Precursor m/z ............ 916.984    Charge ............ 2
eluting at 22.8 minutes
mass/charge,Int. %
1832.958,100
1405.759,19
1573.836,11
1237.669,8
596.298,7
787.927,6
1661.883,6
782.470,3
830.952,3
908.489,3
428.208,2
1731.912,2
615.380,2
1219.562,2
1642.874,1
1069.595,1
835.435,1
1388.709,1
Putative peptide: TASPAPAPAASEPAPSLVAK (confidence 0.90)
Intensity explained: 92% | Bonds covered: 9 of 19 | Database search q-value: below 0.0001 | Neutral mass: 1831.953 Da
Fragment assignments: b5 428.208; b7 596.298; y8 782.470; y18²⁺ 830.952; b10 835.435; p-NH3²⁺ 908.489; y11 1069.595; b14 1219.562; y13 1237.669; y15-NH3 1388.709; y15 1405.759; y17 1573.836; y18-H2O 1642.874; y19 1731.912; p 1832.958

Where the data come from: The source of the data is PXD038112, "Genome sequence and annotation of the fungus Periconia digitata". Taxon: Periconia digitata. The digestion used trypsin. Recorded on timsTOF Pro.